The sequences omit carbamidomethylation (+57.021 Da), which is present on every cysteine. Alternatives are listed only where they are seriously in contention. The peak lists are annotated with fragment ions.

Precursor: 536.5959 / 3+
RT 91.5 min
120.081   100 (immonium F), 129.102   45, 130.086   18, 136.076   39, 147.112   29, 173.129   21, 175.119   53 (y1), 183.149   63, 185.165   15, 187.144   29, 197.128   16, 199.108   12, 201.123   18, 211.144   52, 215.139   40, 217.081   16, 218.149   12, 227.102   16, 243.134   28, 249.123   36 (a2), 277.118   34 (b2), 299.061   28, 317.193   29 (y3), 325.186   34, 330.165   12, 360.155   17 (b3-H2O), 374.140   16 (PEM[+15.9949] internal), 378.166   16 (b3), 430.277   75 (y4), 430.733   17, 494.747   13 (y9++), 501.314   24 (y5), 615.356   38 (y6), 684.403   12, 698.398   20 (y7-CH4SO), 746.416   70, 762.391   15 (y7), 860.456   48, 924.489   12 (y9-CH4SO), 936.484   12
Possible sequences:
1. FETLEPEM[+15.9949]NALAAR, very high, 99%
Chemical formula: C69H110N18O24S | Theoretical neutral mass: 1606.7661 Da | Intensity explained: 42% | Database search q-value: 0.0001 | Protein: Spectrin beta chain (Sptbn2, Q68FG2) | Protein positions: 894-907 | Species: Mus musculus

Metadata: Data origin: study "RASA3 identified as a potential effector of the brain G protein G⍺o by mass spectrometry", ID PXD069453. In terms of species, the sample is from Mus musculus. The sample: material: whole brain lysate immunoprecipitate; treatment: control IgG IP; extract: gel plug in-gel tryptic digest. Protease for the digest: trypsin. Spectra were acquired on Q Exactive Plus.